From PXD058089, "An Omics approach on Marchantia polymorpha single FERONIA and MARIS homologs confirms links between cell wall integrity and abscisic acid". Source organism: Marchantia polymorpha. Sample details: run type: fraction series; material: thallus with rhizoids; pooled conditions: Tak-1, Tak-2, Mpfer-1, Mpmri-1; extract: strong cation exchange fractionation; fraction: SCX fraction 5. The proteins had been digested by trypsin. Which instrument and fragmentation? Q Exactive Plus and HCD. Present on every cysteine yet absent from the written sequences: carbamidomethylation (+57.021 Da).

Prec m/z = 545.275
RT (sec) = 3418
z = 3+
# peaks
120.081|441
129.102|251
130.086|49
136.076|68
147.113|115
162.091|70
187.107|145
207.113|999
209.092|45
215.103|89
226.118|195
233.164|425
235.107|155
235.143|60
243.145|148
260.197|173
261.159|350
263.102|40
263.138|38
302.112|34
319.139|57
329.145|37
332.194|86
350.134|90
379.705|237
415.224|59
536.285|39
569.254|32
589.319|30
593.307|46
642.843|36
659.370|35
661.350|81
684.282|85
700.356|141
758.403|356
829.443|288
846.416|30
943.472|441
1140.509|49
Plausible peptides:
1) SFDVNKPGAEVDDIK [secure, 99%]
Modified residues: none; Elemental formula: C71H112N18O26; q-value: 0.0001; Residues whose order the peaks leave open: S1-F2, G8-E10, V11-D13
Matched peaks: 120.081 is immonium F, 129.102 is y1-H2O, 130.086 is y1-NH3, 147.113 is y1, 187.107 is internal-DV-CO, 207.113 is a2, 215.103 is internal-DV, 226.118 is internal-PGA, 235.107 is b2, 243.145 is internal-NK, 260.197 is y2, 263.102 is internal-FD, 329.145 is internal-DVN, 350.134 is b3, 536.285 is y10²⁺, 569.254 is internal-PGAEVD, 589.319 is y5, 593.307 is y11²⁺, 642.843 is y12²⁺, 700.356 is y13²⁺, 846.416 is y8, 943.472 is y9